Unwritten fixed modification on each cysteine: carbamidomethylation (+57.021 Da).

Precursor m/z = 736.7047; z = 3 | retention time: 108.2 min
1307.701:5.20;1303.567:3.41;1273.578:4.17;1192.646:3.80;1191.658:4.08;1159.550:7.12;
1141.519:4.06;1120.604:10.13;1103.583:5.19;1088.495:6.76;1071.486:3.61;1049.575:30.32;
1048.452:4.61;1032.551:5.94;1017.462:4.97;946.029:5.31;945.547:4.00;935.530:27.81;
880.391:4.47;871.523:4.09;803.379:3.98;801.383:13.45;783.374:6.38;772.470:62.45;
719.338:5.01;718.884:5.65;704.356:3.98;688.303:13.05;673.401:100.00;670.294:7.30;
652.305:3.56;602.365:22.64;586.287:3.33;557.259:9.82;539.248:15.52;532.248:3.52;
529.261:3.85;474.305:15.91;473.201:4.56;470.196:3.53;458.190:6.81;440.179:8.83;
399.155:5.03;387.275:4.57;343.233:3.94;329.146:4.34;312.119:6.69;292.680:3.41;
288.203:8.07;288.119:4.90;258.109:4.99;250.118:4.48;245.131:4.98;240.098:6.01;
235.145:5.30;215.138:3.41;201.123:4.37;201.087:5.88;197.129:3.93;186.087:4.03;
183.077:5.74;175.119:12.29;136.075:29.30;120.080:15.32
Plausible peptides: {"EAEQVMLTDAANYVAQSVIR": "very strong, 99%"}
Molecular formula: C94H154N26O33S
Calculated mass: 2207.0892 Da
Error: +1.4 ppm
Share of listed intensity explained: 81%
Protein: Family UPF0172 protein (TGME49_249310, S8EVM5)
Residues: 258-277
Organism: Toxoplasma gondii
Peak identities: 136.075 = Y immonium, 175.119 = y1+, 183.077 = b2-H2O+, 186.087 = internal AN, 197.129 = internal LT-H2O, 201.087 = b2+, 215.138 = internal LT, 240.098 = internal EQ-H2O, 245.131 = internal ML, 258.109 = internal EQ, 288.119 = internal TDA, 288.203 = y2+, 292.680 = y5-H2O++, 312.119 = b3-H2O+, 329.146 = internal AEQ, 387.275 = y3+, 440.179 = b4-H2O+, 458.190 = b4+, 474.305 = y4+, 529.261 = a5+, 539.248 = b5-H2O+, 557.259 = b5+, 602.365 = y5+, 670.294 = b6-H2O+, 673.401 = y6+, 688.303 = b6+, 772.470 = y7+, 783.374 = b7-H2O+, 801.383 = b7+, 935.530 = y8+, 1017.462 = b9+, 1032.551 = y9-NH3+, 1049.575 = y9+, 1088.495 = b10+, 1103.583 = y10-NH3+, 1120.604 = y10+, 1141.519 = b11-H2O+, 1191.658 = y11+, 1273.578 = b12+

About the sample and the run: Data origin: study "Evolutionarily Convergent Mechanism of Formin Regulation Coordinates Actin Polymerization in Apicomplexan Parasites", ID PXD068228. The sample derives from Toxoplasma gondii ME49. Enzyme used for proteolysis: trypsin. Mass spectrometer used: Orbitrap Eclipse.